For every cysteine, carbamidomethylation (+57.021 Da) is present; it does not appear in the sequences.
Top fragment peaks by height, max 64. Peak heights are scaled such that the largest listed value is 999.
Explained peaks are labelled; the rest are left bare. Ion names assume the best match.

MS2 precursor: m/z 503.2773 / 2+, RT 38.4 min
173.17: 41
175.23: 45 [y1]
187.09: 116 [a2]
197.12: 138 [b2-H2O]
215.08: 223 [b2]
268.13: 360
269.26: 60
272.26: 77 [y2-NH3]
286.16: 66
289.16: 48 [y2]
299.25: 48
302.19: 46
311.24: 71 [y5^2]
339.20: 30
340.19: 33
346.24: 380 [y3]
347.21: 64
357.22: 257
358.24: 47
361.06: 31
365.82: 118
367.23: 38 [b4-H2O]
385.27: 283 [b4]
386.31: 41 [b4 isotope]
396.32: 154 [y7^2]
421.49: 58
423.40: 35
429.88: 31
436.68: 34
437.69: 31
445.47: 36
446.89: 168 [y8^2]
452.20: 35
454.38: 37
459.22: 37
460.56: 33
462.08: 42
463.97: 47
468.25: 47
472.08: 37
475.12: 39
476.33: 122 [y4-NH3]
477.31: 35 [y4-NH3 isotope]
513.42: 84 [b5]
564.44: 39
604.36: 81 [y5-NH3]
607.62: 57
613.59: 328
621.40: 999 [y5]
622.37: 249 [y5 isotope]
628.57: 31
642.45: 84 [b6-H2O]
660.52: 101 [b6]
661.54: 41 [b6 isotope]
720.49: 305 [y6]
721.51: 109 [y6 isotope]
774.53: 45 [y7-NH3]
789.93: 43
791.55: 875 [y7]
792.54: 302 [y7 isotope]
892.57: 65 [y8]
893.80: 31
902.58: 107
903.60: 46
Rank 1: LTAVQFGNR 99%
Mods: none
Chemical formula: C44H72N14O13
Precursor mass error: -0.3 ppm
Matched intensity: 68%
Bond coverage: 8 of 8
From protein: VWFD domain-containing protein (MUC5ACL, A0A8V0ZTK4)
Position in protein: 179-187
Protein's organism: Gallus gallus
Neutral mass: 1004.540 Da

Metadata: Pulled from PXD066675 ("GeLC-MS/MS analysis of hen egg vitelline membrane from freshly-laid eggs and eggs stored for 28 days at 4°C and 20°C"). The sample comes from Gallus gallus. Recorded for this sample: strain: Lohmann Tradition laying hens; material: egg vitelline membrane; time: 28 days storage; treatment: storage at 4 °C. The proteins were cleaved with trypsin. Spectra were acquired on LTQ Orbitrap Velos. Low-resolution MS/MS; allow 0.5 m/z on fragment masses.